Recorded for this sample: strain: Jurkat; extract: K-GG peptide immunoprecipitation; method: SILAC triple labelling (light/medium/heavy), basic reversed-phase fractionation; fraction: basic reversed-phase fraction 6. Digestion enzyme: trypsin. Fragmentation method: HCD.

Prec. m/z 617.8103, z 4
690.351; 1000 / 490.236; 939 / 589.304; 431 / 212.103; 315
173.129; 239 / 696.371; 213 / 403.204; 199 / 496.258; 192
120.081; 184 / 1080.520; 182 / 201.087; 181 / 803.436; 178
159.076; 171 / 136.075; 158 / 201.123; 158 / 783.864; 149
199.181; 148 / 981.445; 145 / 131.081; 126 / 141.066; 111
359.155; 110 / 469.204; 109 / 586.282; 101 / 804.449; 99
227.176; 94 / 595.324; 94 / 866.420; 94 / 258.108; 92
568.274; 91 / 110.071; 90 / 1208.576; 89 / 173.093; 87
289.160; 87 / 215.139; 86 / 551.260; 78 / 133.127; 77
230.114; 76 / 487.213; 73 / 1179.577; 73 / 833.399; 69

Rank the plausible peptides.
GTAEGAVDAMLLHGQDVITVSNGGR
P(correct): 99%
Also possible: -

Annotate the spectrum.
mz,ion
110.07,imm H
131.08,a_2
141.07,b_2-H2O
159.08,b_2
173.09,internal-TA
173.13,internal-TV-CO
199.18,internal-LL-CO
201.09,internal-AE
201.12,internal-TV
212.10,b_3-H2O
215.14,internal-IT
227.18,internal-LL
230.11,b_3
258.11,internal-AEG
289.16,y_3
359.16,b_4
403.20,y_4
469.20,b_6-H2O
487.21,b_6
490.24,y_5
568.27,b_7-H2O
586.28,b_7
589.30,y_6
690.35,y_7
783.86,b_16^2
803.44,y_8
833.40,b_17^2

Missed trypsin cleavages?
Missed sites: 0.

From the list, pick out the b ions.
b2, b3, b4, b6, b7, b16 and b17.

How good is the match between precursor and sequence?
Expected m/z 617.8104; deviation -0.2 ppm.

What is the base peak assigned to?
The identity of the m/z 690.351 peak is y_7: the last 7 residues (TVSNGGR), charge 1+.